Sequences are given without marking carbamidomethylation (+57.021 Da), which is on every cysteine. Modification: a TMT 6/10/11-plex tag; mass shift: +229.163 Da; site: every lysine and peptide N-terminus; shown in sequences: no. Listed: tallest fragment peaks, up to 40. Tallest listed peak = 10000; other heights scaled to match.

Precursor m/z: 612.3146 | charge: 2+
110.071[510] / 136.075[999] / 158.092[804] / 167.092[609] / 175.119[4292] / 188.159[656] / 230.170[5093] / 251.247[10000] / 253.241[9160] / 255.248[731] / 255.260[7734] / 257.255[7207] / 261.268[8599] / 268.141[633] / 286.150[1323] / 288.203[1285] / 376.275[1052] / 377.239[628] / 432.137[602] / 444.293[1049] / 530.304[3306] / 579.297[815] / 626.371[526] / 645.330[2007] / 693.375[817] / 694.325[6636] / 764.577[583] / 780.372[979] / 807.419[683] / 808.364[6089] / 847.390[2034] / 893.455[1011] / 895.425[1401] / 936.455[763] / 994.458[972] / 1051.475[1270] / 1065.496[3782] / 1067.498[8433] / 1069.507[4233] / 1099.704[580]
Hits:
  FSN(+0.98)DNIQR (prob. 98%)
Modified residues: deamidation on N3 | Formula: C49[13C]4H83N14[15N]O18 | Monoisotopic mass: 1222.6145 Da | Precursor mass error: +0.1 ppm | Backbone bonds with an ion: 5 of 7 | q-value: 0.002 | Source protein: Tektin (MGAL_10B026084, A0A8B6GHQ1) | Position in protein: 355-362 | Organism: Mytilus galloprovincialis | Precursor neutral mass: 1222.615 Da | Residues the ladder does not order: S2-N3, I6-Q7
Fragment annotation:
110.071[510] ? / 136.075[999] ? / 158.092[804] y1-NH3 / 167.092[609] ? / 175.119[4292] y1 / 188.159[656] ? / 230.170[5093] tag ion / 251.247[10000] ? / 253.241[9160] ? / 255.248[731] ? / 255.260[7734] ? / 257.255[7207] ? / 261.268[8599] ? / 268.141[633] ? / 286.150[1323] y2-NH3 / 288.203[1285] ? / 376.275[1052] ? / 377.239[628] b1 / 432.137[602] int. SN(+0.98)DN / 444.293[1049] ? / 530.304[3306] y4 / 579.297[815] b3 / 626.371[526] ? / 645.330[2007] y5 / 693.375[817] ? / 694.325[6636] b4 / 764.577[583] ? / 780.372[979] a5 / 807.419[683] ? / 808.364[6089] b5 / 847.390[2034] y7 / 893.455[1011] ? / 895.425[1401] ? / 936.455[763] ? / 994.458[972] ? / 1051.475[1270] ? / 1065.496[3782] ? / 1067.498[8433] ? / 1069.507[4233] ? / 1099.704[580] ?

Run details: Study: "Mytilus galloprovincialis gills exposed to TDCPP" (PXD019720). Taxonomy: Mytilus galloprovincialis. Conditions of this sample: run type: fraction series; material: gills; mixed conditions: control, solvent control (acetone) and TDCPP 10 µg/L at 7 and 28 days; extract: high pH reversed-phase peptide fraction; fraction: fraction 2. Peptides were generated by digestion with trypsin. The data come from LTQ Orbitrap Elite.